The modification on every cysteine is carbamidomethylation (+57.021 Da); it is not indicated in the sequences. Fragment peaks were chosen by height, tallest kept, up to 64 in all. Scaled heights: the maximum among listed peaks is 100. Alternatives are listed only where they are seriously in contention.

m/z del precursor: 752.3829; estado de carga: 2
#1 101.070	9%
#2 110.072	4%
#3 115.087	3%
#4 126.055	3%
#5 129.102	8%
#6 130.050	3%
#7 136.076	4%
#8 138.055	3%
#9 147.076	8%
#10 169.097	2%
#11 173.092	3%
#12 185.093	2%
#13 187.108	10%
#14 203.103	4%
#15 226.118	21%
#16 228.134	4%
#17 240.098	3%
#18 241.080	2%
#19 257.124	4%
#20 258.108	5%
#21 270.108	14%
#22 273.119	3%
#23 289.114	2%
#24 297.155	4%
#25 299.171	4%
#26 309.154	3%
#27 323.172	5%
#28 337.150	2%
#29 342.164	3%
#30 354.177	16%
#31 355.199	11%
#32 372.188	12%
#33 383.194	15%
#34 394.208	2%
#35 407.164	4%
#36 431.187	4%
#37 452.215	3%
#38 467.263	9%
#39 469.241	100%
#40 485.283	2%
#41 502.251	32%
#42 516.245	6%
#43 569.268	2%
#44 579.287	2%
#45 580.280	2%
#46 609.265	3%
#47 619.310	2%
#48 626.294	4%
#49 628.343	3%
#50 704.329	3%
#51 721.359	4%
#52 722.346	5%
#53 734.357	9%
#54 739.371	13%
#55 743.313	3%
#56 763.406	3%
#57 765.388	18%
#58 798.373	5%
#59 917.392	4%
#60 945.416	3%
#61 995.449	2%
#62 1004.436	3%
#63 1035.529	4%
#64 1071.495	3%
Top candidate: SGQPQQLPAQPPQQ [fairly confident, 90%]
Elemental formula: C64H102N20O22 | Monoisotopic mass: 1502.7478 Da | Matched intensity: 56% | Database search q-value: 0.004 | Taxon: Mus musculus | Order not shown by the fragments: S1-Q3, P4-Q6, P8-Q10, P12-Q13
Matched peaks: 101.070 (imm(Q)), 130.050 (y1-NH3), 147.076 (y1), 169.097 (internal-PA), 226.118 (internal-QP), 257.124 (y2-H2O), 258.108 (y2-NH3), 273.119 (b3), 297.155 (internal-PAQ), 323.172 (internal-QPP), 354.177 (y3-H2O), 372.188 (y3), 394.208 (internal-PAQP), 452.215 (y4-NH3), 467.263 (internal-PQQL), 469.241 (y4), 609.265 (b6-NH3), 626.294 (b6), 721.359 (b7-H2O), 722.346 (b7-NH3), 739.371 (b7), 765.388 (y7), 1035.529 (b10)

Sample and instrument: The sample was obtained from Mus musculus. The spectra come from peptides that were not subjected to protease digestion. Instrument = Q Exactive.